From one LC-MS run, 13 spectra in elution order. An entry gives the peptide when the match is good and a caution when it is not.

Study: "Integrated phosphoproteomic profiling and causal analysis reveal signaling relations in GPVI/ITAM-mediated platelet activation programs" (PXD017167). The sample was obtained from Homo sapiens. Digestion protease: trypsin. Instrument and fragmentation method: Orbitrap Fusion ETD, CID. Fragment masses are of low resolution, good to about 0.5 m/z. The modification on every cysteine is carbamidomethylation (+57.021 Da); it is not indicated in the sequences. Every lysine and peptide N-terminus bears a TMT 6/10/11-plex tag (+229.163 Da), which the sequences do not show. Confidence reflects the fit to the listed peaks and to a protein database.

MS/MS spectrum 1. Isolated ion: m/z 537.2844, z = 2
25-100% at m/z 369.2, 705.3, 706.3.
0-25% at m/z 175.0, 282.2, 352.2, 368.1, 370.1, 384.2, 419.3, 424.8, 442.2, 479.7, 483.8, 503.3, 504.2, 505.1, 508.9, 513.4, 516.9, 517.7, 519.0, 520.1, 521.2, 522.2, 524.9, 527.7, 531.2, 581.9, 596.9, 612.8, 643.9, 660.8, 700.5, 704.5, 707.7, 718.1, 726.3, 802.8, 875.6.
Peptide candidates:
1. AASMDPPR	35%
2. anything else	65%
Fragment matches:
705.3,b5
369.2,y3
706.3,b5 M+1
370.1,y3 M+1
175.0,y1

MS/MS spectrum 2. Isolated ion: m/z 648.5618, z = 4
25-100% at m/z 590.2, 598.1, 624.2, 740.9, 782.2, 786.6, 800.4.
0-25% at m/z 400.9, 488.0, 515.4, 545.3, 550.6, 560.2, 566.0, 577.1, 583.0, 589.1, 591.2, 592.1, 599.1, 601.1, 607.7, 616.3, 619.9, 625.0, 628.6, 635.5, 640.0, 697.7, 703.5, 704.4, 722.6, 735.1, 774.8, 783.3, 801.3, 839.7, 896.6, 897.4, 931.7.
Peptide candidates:
1. SFHEDEVDRVPHNPY[Phospho]ATLR	95%
Fragment matches:
598.1,b13(3+)
800.4,y6
624.2,y10(2+)
839.7,b12(2+)
801.3,y6 M+1
400.9,y6(2+)
896.6,b13(2+)
931.7,y15(2+)
560.2,b12(3+)
488.0,b6(2+)
703.5,y5
722.6,b10(2+)
601.1,b3

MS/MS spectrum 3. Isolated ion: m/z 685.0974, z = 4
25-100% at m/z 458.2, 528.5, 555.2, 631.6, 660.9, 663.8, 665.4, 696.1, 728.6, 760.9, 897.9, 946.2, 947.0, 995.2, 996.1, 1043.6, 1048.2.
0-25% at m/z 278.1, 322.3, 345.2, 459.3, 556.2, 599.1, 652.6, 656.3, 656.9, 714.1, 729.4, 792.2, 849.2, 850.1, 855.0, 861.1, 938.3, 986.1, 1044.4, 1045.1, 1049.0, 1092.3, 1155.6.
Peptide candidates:
1. DLPPPPPPDRPY[Phospho]SVGAESRPQR	95%
Fragment matches:
995.2,y17(2+)
458.2,b2
665.4,y11(2+)
946.2,y16(2+)
1043.6,y18(2+)
663.8,y17(3+)
897.9,y15(2+)
728.6,y19(3+)
760.9,y20(3+)
631.6,y16(3+)
555.2,b3
528.5,y13(3+)
696.1,b11-18(2+) or y18(3+)
1048.2,b17(2+)
322.3,y5(2+)
792.2,y13(2+)
459.3,b2 M+1
1092.3,y19(2+)
656.3,y11-18(2+) or b10(2+)
345.2,b1
652.6,b4
861.1,b13-18(2+)
986.1,y17-18(2+)
599.1,y15(3+)
714.1,y12(2+)
1155.6,b9

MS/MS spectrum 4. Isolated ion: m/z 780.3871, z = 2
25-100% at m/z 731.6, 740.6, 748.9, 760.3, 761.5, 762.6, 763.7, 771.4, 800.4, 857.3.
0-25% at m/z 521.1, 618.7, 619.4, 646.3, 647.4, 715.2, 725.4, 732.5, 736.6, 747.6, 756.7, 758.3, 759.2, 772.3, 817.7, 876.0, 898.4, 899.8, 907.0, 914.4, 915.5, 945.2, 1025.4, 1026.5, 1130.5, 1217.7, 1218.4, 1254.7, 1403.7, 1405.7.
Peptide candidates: no confident match

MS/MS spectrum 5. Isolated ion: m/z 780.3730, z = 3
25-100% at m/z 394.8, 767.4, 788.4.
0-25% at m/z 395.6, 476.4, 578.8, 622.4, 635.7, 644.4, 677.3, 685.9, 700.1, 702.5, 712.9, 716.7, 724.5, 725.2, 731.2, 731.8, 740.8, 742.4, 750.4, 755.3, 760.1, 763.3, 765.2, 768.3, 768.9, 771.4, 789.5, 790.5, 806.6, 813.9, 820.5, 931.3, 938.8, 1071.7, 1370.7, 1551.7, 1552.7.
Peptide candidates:
1. GQESEY[Phospho]GNITYPPAM[Oxidation]K	55%
2. anything else	45%
Fragment matches:
767.4,b11-18(2+)
394.8,y5(2+)
788.4,y5
685.9,b10-18(2+)
1551.7,b11
789.5,y5 M+1
1552.7,b11 M+1
644.4,b9(2+)
771.4,y5-17
476.4,y6(2+)
742.4,b5-18
578.8,b8-18(2+)
1370.7,b10-18

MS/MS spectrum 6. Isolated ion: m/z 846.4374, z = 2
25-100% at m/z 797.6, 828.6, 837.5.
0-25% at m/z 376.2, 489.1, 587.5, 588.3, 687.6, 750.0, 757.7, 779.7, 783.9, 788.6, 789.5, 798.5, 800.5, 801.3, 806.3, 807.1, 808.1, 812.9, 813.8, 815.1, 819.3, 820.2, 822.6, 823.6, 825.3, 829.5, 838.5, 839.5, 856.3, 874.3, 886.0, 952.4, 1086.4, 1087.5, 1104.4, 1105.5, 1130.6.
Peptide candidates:
1. SSGTSY[Phospho]PDVLK	75%
2. SSGTS[Phospho]YPDVLK	10%
3. SSGT[Phospho]SYPDVLK	5%
Same sequence; the site is what is uncertain.
Fragment matches (first sequence):
837.5,p-18(2+)
588.3,y3
1104.4,b8
800.5,y5
874.3,b6-18
1086.4,b8-18
1105.5,b8 M+1
489.1,y2
1130.6,y7

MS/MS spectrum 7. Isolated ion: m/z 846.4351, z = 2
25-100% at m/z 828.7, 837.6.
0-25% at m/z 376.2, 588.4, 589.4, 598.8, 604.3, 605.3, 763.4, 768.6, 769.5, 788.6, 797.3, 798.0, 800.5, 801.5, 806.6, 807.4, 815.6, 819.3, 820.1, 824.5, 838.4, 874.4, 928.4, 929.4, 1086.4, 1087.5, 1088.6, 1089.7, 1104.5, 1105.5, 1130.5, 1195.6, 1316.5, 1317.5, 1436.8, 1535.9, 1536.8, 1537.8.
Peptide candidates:
1. SSGTSY[Phospho]PDVLK	70%
2. SSGTS[Phospho]YPDVLK	10%
3. SSGT[Phospho]SYPDVLK	5%
4. anything else	15%
Same sequence; the site is what is uncertain.
Fragment matches (first sequence):
837.6,p-18(2+)
588.4,y3
800.5,y5
1104.5,b8
1086.4,b8-18
1316.5,b10
801.5,y5 M+1
589.4,y3 M+1
874.4,b6-18
1105.5,b8 M+1
1130.5,y7
1317.5,b10 M+1

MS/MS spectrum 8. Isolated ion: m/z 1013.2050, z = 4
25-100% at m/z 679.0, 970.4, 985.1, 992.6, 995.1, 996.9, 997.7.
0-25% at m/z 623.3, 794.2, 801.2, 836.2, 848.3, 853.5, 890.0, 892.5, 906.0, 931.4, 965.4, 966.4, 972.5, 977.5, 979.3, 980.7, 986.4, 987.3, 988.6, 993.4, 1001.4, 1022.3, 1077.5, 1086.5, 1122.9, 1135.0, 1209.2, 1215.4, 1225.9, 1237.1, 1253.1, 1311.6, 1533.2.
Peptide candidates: no peptide assigned

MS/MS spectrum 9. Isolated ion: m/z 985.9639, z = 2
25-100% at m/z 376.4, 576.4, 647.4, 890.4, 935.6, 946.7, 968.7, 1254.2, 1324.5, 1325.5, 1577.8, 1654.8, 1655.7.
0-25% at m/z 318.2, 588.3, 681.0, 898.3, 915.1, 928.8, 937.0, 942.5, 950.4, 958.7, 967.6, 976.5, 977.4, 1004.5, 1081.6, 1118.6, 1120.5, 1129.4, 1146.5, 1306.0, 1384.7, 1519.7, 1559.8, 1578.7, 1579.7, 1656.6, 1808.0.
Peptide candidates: unassigned

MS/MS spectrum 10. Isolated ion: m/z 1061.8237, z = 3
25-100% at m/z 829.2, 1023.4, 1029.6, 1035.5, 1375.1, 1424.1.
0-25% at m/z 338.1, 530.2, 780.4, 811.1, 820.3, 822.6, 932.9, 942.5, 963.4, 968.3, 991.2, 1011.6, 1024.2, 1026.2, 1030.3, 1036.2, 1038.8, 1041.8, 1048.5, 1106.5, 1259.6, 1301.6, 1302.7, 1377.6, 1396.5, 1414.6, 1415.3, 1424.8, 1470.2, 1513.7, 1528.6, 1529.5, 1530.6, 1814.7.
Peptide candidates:
1. AELSY[Phospho]RGPVSGTEPEPVYSMEAADYR	45%
2. AELS[Phospho]YRGPVSGTEPEPVYSMEAADYR	15%
3. AELSYRGPVS[Phospho]GTEPEPVYSMEAADYR	10%
4. AELSYRGPVSGT[Phospho]EPEPVYSMEAADYR	10%
5. anything else	20%
Same sequence; the site is what is uncertain.
Fragment matches (first sequence):
1029.6,b6
1424.1,b24(2+)
829.2,y14(2+) or b13(2+)
942.5,y8
1301.6,y11
1011.6,b6-18
1814.7,y16
1377.6,y24(2+)
338.1,y2

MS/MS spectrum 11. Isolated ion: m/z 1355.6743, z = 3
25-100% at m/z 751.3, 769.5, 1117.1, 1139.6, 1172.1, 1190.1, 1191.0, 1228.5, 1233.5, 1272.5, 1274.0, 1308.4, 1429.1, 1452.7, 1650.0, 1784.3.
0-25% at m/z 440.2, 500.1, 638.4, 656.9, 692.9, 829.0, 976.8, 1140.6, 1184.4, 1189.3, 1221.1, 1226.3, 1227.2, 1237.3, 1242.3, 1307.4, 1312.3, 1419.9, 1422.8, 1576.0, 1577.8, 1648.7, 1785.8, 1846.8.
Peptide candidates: unknown

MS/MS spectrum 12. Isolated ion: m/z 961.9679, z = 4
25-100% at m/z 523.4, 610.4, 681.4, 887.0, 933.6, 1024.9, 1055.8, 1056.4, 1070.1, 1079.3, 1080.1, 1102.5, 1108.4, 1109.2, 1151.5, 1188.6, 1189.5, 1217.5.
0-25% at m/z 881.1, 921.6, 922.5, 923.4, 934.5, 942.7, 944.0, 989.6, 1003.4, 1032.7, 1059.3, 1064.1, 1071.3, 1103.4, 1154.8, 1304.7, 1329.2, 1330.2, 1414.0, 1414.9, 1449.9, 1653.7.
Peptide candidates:
1. TQT[Phospho]PPVSPAPQPTEERLPSSPVY[Phospho]EDAASFK	40%
2. TQT[Phospho]PPVSPAPQPTEERLPSS[Phospho]PVYEDAASFK	20%
3. TQTPPVS[Phospho]PAPQPTEERLPSSPVY[Phospho]EDAASFK	10%
4. T[Phospho]QTPPVSPAPQPTEERLPSSPVY[Phospho]EDAASFK	5%
5. anything else	25%
Same sequence; the site is what is uncertain.
Fragment matches (first sequence):
1070.1,b17(2+)
1188.6,b9
523.4,y2
681.4,y4
610.4,y3
933.6,b6
1189.5,b9 M+1
942.7,y23(3+)
934.5,b6 M+1
922.5,b7-98
1329.2,y21(2+)

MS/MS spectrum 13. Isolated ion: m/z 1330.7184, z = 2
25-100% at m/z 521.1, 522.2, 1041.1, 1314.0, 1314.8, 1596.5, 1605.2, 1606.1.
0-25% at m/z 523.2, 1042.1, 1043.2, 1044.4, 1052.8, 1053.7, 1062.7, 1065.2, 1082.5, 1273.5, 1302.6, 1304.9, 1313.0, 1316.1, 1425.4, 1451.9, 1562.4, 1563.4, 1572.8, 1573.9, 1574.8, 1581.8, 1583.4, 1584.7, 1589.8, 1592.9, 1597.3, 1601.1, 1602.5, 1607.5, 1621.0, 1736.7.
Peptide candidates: no reliable match